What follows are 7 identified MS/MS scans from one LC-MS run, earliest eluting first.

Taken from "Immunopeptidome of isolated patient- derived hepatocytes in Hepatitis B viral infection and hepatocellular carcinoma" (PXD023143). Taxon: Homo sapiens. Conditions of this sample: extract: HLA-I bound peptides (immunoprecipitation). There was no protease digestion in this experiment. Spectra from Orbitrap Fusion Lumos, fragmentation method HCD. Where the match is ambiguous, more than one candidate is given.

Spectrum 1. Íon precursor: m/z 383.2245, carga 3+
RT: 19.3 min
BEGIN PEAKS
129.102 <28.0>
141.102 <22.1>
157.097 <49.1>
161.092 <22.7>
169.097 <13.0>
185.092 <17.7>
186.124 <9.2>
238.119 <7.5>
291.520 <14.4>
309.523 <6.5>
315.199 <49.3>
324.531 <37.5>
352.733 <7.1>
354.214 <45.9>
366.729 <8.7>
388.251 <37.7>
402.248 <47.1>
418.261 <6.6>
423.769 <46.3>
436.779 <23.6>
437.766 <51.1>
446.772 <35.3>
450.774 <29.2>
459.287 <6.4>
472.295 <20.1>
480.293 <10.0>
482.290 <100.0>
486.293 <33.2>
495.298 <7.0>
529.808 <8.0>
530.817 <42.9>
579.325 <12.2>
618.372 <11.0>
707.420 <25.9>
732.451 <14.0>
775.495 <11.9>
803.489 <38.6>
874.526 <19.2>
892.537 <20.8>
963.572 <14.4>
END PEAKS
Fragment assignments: 141.102 internal PA-CO; 157.097 a2; 161.092 y2; 169.097 internal PA; 185.092 b2; 186.124 internal GK; 238.119 b3-H2O; 354.214 y6++; 418.261 y7++; 446.772 y8++; 482.290 y9++; 529.808 b10++; 530.817 y10++; 579.325 y5; 707.420 y6; 892.537 y8; 963.572 y9
Sequence: SPAGKKRYVAA
Posterior probability: 0.99
Calculated mass: 1146.6509 Da
Precursor mass error: +0.6 ppm
Matched intensity: 45%
Bond coverage: 8 of 10

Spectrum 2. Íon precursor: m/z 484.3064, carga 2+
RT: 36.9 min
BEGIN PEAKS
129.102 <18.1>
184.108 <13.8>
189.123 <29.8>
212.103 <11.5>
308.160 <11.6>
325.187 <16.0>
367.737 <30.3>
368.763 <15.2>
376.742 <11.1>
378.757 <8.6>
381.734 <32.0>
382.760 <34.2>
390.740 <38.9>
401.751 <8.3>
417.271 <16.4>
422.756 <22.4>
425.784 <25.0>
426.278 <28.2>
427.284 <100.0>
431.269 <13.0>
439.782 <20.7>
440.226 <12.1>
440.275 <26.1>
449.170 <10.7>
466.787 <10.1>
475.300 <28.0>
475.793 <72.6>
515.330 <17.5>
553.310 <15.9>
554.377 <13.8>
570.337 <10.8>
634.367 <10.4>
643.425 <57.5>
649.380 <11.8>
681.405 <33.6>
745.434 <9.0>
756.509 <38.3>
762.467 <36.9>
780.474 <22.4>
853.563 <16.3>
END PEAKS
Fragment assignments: 184.108 a2; 189.123 y2; 212.103 b2; 308.160 b3-NH3; 325.187 b3; 378.757 y7++; 381.734 b7-NH3++; 427.284 y8++; 431.269 b8-NH3++; 439.782 b8++; 475.300 p-H2O++; 475.793 p-NH3++; 515.330 y5; 643.425 y6; 649.380 b6-NH3; 756.509 y7; 762.467 b7-NH3; 853.563 y8
Sequence: NPLKRGLVA
Posterior probability: 0.95
Calculated mass: 966.5974 Da
Precursor mass error: +0.8 ppm
Matched intensity: 56%
Bond coverage: 6 of 8

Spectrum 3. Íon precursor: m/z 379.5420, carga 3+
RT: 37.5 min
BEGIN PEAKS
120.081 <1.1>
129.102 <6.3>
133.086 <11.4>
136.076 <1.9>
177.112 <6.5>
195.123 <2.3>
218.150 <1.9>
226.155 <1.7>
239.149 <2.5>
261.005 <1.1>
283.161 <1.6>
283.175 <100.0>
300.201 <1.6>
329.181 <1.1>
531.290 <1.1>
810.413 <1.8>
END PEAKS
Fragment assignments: 120.081 Imm-F; 136.076 Imm-Y; 218.150 y2; 329.181 y3-NH3; 531.290 b5; 810.413 y7
Sequence: TPKFGPYQKA
Posterior probability: 0.90
Calculated mass: 1135.6026 Da
Precursor mass error: +1.4 ppm
Matched intensity: 6%
Bond coverage: 3 of 9

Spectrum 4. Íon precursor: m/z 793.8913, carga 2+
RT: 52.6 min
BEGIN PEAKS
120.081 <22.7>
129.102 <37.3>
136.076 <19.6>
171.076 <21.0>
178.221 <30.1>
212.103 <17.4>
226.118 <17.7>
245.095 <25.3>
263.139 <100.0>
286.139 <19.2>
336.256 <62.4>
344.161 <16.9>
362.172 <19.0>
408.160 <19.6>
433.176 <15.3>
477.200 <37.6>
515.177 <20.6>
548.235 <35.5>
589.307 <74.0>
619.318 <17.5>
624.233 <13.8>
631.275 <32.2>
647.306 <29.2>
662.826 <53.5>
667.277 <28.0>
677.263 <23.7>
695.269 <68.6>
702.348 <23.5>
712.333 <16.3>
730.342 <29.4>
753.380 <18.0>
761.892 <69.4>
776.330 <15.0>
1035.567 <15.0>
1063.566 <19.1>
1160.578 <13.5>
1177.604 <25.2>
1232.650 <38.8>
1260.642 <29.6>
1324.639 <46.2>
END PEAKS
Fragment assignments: 120.081 Imm-F; 263.139 y2; 286.139 b3; 589.307 b12++; 662.826 b13++; 702.348 b14-H2O++; 761.892 p-CH4SO++; 1035.567 a11; 1063.566 b11; 1160.578 b12-NH3; 1177.604 b12; 1260.642 b13-CH4SO; 1324.639 b13
Sequence: GLDSGHIRGAVNM[Oxidation]PF
Posterior probability: 0.90
Calculated mass: 1585.7671 Da
Precursor mass error: +0.6 ppm
Matched intensity: 41%
Bond coverage: 4 of 14

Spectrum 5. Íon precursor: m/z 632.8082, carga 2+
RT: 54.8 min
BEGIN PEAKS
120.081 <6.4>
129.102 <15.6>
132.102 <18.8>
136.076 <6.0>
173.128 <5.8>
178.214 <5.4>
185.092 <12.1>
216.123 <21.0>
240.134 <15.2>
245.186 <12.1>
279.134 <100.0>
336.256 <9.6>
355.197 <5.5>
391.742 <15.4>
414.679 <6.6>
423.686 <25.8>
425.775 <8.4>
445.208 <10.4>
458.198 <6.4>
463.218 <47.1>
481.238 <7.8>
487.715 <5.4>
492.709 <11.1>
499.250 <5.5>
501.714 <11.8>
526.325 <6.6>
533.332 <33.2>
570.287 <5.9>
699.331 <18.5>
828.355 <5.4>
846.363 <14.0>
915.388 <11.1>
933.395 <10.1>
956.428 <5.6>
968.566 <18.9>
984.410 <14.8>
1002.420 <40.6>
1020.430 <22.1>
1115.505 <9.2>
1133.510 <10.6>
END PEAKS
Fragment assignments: 132.102 y1; 240.134 b2; 245.186 y2; 414.679 b8-H2O++; 423.686 b8++; 458.198 b9-H2O++; 481.238 b5-H2O; 499.250 b5; 501.714 b10-H2O++; 570.287 b6; 699.331 b7; 828.355 b8-H2O; 846.363 b8; 915.388 b9-H2O; 933.395 b9; 956.428 b10-CH4SO; 1002.420 b10-H2O; 1020.430 b10; 1115.505 b11-H2O; 1133.510 b11
Sequence: [Gln->pyro-Glu]-QKTGTAEM[Oxidation]SSIL
Posterior probability: 0.99
Calculated mass: 1263.6017 Da
Precursor mass error: +0.1 ppm
Matched intensity: 42%
Bond coverage: 8 of 11

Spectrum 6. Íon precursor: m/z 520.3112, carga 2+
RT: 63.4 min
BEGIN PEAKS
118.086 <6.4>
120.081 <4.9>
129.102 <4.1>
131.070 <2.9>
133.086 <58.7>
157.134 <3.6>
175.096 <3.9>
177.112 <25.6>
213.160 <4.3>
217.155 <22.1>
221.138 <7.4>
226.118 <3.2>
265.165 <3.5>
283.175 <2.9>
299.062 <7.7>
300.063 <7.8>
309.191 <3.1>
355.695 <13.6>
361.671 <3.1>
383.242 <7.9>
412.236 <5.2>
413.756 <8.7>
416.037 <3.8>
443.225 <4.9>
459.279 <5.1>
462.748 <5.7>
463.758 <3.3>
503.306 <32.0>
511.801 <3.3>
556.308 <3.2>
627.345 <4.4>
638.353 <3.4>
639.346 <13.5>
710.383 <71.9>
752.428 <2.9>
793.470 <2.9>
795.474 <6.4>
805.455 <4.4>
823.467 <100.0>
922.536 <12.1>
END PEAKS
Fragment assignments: 118.086 y1; 213.160 internal LV; 217.155 y2; 355.695 b8++; 412.236 b9++; 443.225 b5; 511.801 p-NH3++; 639.346 b7; 710.383 b8; 795.474 a9; 805.455 b9-H2O; 823.467 b9; 922.536 b10
Sequence: GKADAPVALVV
Posterior probability: 0.99
Calculated mass: 1038.6073 Da
Precursor mass error: +0.5 ppm
Matched intensity: 54%
Bond coverage: 5 of 10

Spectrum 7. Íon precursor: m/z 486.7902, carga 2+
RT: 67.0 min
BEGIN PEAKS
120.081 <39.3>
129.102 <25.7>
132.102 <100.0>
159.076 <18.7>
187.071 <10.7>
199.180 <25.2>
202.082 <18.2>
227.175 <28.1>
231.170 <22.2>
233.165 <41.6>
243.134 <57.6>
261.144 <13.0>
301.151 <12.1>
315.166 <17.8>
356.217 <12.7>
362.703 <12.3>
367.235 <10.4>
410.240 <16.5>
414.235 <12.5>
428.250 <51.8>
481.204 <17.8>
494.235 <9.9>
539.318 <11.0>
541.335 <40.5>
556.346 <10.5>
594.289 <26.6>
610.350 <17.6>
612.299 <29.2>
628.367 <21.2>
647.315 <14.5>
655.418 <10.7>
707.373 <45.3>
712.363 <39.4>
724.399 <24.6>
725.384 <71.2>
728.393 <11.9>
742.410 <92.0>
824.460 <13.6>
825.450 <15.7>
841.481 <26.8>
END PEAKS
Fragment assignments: 132.102 y1; 159.076 a2; 187.071 b2; 199.180 internal IL-CO; 202.082 internal SN; 227.175 internal IL; 231.170 y2; 301.151 internal SNV; 315.166 b3; 362.703 b7-H2O++; 410.240 b4-H2O; 414.235 y4-H2O; 428.250 b4; 541.335 b5; 610.350 b6-H2O; 628.367 b6; 724.399 b7-H2O; 725.384 b7-NH3; 742.410 b7; 841.481 b8
Sequence: DAKILSNVI
Posterior probability: 0.99
Calculated mass: 971.5651 Da
Precursor mass error: +0.7 ppm
Matched intensity: 58%
Bond coverage: 7 of 8